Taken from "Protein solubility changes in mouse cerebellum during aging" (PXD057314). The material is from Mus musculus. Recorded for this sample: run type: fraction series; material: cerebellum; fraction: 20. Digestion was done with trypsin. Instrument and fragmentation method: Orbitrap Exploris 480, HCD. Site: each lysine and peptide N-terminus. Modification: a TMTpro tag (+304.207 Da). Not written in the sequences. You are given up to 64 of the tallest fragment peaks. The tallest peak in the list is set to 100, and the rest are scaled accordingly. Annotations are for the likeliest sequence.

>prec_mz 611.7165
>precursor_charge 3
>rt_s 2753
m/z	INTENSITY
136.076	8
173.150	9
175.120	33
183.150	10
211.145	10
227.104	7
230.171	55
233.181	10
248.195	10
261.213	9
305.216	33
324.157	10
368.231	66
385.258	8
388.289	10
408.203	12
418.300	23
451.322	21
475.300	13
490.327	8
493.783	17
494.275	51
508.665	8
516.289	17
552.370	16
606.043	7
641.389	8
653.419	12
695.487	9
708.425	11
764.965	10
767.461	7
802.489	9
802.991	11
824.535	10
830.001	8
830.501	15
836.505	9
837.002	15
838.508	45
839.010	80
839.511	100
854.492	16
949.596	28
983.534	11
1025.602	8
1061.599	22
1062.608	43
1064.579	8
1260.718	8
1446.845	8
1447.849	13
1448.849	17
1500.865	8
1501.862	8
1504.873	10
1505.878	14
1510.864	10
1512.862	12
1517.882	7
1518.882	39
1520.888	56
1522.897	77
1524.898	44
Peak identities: y1+ (451.322) | y2+ (552.370) | y3+ (653.419) | y4+ (767.461) | y5+ (854.492) | y6+ (983.534) | y7++ (708.425) | b1+ (418.300) | b3++ (490.327) | b6++ (641.389) | precursor-NH3+++ (606.043) | intact tag (305.216)
Peptide call: LKESNTTK
Chance of being right: 90%
Competing matches: none
Mods: only the fixed ones; Calculated monoisotopic mass: 1832.1189 Da; Explained intensity: 13%; Backbone bonds with an ion: 7 of 7; Source protein: Nucleoprotein TPR (Tpr, F6ZDS4); Protein positions: 226-233; Organism: Mus musculus; Precursor neutral mass: 1832.128 Da